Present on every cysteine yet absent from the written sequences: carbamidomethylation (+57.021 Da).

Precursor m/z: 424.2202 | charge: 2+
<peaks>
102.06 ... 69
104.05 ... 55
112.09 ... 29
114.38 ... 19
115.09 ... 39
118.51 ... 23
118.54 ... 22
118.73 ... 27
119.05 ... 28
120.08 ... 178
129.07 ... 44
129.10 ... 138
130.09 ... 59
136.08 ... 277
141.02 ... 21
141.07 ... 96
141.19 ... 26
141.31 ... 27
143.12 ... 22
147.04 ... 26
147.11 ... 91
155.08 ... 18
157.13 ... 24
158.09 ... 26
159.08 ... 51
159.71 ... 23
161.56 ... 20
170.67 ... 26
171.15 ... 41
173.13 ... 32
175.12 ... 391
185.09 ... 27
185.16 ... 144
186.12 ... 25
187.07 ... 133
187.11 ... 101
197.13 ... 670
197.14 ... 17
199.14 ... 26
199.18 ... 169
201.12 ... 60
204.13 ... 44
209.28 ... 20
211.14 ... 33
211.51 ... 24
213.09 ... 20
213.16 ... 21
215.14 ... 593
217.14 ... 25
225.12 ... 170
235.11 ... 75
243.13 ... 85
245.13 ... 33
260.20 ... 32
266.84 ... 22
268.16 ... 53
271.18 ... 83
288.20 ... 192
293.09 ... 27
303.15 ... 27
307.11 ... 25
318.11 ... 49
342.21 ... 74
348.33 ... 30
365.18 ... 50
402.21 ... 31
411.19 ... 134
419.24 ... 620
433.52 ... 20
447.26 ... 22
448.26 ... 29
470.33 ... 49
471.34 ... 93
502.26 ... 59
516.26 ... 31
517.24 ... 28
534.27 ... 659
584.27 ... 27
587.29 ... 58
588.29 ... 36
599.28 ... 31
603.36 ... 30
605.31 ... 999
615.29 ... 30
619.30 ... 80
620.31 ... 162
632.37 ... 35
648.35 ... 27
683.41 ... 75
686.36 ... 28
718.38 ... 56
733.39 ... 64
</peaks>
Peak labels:
102.06 a1
104.05 imm M
112.09 imm R-NH3
158.09 y1-NH3
159.08 int(AD-CO)
175.12 y1
187.07 int(AD)
215.14 a2
217.14 int(ML-CO)
225.12 b2-H2O
243.13 b2
245.13 int(ML)
271.18 y2-NH3
288.20 y2
303.15 y5 2+
318.11 int(ADM)
402.21 y3-NH3
411.19 b4-H2O
419.24 y3
516.26 y4-H2O
517.24 y4-NH3
534.27 y4
587.29 y5-H2O
605.31 y5
718.38 y6
Top hit: ELADMLR
Confidence in the match: 80%
Not ruled out: ELADMIR (20%)

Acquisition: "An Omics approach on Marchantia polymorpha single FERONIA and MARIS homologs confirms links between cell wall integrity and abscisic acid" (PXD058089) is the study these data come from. The biological source of the sample is Marchantia polymorpha. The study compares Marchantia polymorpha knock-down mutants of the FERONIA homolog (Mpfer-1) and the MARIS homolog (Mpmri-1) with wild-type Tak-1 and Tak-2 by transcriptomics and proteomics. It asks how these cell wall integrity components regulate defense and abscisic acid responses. Conditions of this sample: run type: fraction series; material: thallus with rhizoids; pooled conditions: Tak-1, Tak-2, Mpfer-1, Mpmri-1; extract: strong cation exchange fractionation; fraction: SCX fraction 5. The protein sample was treated with trypsin for digestion. MS instrument: Q Exactive Plus | fragmentation: HCD.